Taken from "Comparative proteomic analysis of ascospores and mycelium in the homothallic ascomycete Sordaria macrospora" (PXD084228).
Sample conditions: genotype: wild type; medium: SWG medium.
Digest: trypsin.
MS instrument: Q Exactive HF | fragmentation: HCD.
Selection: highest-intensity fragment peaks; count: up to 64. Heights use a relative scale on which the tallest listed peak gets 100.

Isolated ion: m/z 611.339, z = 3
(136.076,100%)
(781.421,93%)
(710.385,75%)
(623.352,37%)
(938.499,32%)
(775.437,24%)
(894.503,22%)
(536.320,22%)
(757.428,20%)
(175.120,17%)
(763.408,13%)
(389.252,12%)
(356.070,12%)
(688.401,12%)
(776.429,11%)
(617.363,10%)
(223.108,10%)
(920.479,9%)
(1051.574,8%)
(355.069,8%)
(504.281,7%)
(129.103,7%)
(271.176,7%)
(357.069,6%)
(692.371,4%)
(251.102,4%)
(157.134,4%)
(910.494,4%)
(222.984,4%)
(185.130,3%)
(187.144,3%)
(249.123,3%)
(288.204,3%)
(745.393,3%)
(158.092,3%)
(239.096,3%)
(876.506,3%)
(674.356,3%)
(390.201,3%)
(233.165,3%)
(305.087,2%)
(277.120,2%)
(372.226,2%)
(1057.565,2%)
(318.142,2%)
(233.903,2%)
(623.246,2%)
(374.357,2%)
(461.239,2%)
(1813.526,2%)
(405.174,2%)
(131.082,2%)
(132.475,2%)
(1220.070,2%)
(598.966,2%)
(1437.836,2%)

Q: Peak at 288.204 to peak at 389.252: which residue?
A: The spacing comes out at 101.048. That corresponds to threonine (T), residue mass 101.048.

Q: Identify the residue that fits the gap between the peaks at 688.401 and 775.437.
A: The residue mass of serine (S) is 87.032, which matches the gap of 87.036.

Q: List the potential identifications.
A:
1. KVEFLASYLASSFTLR (prob. 0.99)

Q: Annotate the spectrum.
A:
  175.120 y1 +R
  288.204 y2 +L
  389.252 y3 +T
  536.320 y4 +F
  623.352 y5 +S
  710.385 y6 +S
  781.421 y7 +A
  894.503 y8 +L
  1057.565 y9 +Y
  504.281 b4
  617.363 b5 +L
  688.401 b6 +A
  775.437 b7 +S
  938.499 b8 +Y
  1051.574 b9 +L
  158.092 y1-NH3
  271.176 y2-NH3
  372.226 y3-NH3
  692.371 y6-H2O
  763.408 y7-H2O
  876.506 y8-H2O
  757.428 b7-H2O
  920.479 b8-H2O
  461.239 b8-NH3²⁺
  157.134 internal LA-CO
  185.130 internal LA
  223.108 internal SY-CO
  249.123 internal FT
  251.102 internal SY
  277.120 internal EF
  390.201 internal EFL
  136.076 immonium Y